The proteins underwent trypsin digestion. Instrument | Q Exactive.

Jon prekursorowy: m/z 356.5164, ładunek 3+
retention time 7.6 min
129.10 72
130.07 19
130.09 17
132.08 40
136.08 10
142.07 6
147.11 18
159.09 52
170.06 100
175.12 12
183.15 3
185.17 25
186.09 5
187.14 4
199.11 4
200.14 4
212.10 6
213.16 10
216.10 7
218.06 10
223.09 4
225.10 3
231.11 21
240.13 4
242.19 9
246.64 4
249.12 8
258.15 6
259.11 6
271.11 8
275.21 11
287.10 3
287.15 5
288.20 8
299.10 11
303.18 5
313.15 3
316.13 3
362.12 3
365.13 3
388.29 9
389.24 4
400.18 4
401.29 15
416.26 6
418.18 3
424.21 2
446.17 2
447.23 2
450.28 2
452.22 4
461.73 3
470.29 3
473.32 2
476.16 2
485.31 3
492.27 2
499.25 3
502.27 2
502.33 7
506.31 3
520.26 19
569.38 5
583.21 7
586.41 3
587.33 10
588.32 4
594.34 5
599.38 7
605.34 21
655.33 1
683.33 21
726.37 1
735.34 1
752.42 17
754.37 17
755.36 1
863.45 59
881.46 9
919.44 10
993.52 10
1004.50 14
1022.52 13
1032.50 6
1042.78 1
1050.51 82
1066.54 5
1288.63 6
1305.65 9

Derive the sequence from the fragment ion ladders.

Precursor m/z = 356.5164, charge = 3+, neutral mass = 1066.527 Da.

y series, C-terminal residue first, counted from water plus a proton (19.018):
y1 147.11: +128.09 = K
y2 275.21: +128.10 = K
y3 388.29: +113.08 = L/I
y4 502.33: +114.04 = N
y5 605.34: +103.01 = C
y6 752.42: +147.08 = F
y7 881.46: +129.04 = E
From the end of the y ladder to the whole peptide (MH+): 186.07 = W

The spectrum is assigned to WEFCNLKK, calculated mass 1066.527 Da. The ladders do not distinguish L from I.

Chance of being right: 99%
Matched peaks:
ion	m/z
y1-H2O	129.10
y7-H2O	863.45
immonium W	159.09
y5	605.34
y1	147.11
y1-NH3	130.09
y6	752.42
y2	275.21
y3	388.29
y7	881.46
y4	502.33
y5^2	303.18
y5-NH3	588.32
FCN internal	365.13
y4-NH3	485.31
b2	316.13